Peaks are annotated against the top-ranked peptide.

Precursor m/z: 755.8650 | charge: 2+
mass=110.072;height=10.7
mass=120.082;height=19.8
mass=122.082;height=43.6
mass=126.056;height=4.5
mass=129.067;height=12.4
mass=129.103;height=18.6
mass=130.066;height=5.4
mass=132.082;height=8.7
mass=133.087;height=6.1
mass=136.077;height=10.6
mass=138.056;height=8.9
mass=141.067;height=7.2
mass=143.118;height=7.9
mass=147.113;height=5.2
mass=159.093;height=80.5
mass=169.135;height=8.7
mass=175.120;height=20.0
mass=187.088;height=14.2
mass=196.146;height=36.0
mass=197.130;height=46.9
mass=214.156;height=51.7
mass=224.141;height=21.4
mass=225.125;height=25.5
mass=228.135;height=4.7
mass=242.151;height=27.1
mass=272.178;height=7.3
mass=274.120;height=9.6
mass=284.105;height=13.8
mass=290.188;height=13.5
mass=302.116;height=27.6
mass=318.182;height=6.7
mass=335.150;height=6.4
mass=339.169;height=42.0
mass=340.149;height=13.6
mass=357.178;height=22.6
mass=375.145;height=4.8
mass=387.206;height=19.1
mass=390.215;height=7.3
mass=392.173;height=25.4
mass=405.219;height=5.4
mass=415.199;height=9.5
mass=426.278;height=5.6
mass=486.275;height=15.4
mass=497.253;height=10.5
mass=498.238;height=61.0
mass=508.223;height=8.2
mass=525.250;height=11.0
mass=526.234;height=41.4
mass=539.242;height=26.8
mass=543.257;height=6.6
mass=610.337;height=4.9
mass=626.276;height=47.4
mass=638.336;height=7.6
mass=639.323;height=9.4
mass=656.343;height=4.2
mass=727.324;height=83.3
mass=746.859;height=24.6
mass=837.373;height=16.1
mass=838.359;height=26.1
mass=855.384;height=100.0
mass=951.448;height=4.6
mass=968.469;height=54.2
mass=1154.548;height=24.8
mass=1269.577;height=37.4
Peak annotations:
- imm. F, 120.082
- imm. W, 159.093
- y1, 175.120
- a2, 214.156
- b2-H2O, 224.141
- b2-NH3, 225.125
- b2, 242.151
- internal DW-CO, 274.120
- internal DW, 302.116
- y2, 335.150
- b3-H2O, 339.169
- b3-NH3, 340.149
- b3, 357.178
- y3-NH3, 375.145
- y3, 392.173
- internal LDW, 415.199
- b4-H2O, 525.250
- b4-NH3, 526.234
- y4, 539.242
- b4, 543.257
- y5, 626.276
- b5-H2O, 638.336
- b5-NH3, 639.323
- b5, 656.343
- y6, 727.324
- precursor-H2O^2, 746.859
- y7-H2O, 837.373
- y7-NH3, 838.359
- y7, 855.384
- y8-NH3, 951.448
- y8, 968.469
- y9, 1154.548
- y10, 1269.577
Proposed peptide: QLDWLQTSFGC(+57.02)R [0.99]
PTMs: carbamidomethylation on C11; Molecular formula: C66H99N19O20S; Calculated mass: 1509.7034 Da; Matched intensity: 68%; Bonds covered: 10 of 11; Protein match: Antimicrobial peptide microplusin (IscW_ISCW013355, B7QG07); Protein's organism: Ixodes scapularis; Order not shown by the fragments: Q1-L2

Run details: The study covers Ixodes scapularis and Oryctolagus cuniculus. Sample conditions: extract: urea protein extract, trypsin digest. Proteins were subjected to digestion with trypsin. The mass spectrometer used for acquisition was Q Exactive HF.